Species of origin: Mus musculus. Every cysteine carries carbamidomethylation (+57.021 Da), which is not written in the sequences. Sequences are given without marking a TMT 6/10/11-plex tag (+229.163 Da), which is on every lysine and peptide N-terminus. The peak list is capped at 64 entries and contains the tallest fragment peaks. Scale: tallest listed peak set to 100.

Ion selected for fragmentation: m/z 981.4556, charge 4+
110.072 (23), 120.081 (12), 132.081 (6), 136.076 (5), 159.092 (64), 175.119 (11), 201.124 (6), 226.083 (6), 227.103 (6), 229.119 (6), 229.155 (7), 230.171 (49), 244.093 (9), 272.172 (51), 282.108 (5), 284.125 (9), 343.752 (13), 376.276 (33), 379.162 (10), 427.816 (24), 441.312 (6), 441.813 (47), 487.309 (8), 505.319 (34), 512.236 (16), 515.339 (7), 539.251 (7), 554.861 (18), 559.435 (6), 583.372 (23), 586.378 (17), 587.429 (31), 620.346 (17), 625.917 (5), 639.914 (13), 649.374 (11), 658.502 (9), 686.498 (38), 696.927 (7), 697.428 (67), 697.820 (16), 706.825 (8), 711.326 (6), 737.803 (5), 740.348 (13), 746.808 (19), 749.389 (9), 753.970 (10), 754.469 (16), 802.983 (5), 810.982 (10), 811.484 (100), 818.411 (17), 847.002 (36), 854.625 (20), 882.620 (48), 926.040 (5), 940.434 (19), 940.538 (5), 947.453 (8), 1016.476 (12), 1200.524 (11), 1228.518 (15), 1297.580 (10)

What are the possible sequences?
KVPVPEGLDLDAWINEPPS[Phospho]DS[Phospho]ES[Phospho]EDEK (0.99)

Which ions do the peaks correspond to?
immonium W at 159.092, internal LD-CO at 201.124, internal NE-H2O at 226.083, internal PE at 227.103, internal LD at 229.119, tag ion at 230.171, internal NE at 244.093, internal PEG at 284.125, b2++ at 343.752, y1 at 376.276, b4++ at 441.813, y2-H2O at 487.309, y2 at 505.319, internal PEGLD at 512.236, b6++ at 554.861, a1 at 559.435, b7++ at 583.372, b1 at 587.429, y3 at 620.346, b8++ at 639.914, a2 at 658.502, b2 at 686.498, b9++ at 697.428, y4 at 749.389, b10++ at 753.970, b10++ 13C at 754.469, b11++ at 811.484, y5-H3PO4 at 818.411, b12++ at 847.002, a4 at 854.625, b4 at 882.620, y6-H3PO4 at 947.453

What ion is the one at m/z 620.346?
The peak at m/z 620.346 comes from y3, that is, the last 3 residues (DEK), charge 1+.

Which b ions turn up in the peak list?
b1, b2, b4, b6, b7, b8, b9, b10, b11 and b12.

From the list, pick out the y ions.
y1, y2, y3 and y4.

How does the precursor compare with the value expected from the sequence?
Since the calculated m/z is 981.4538, the error works out to +1.9 ppm.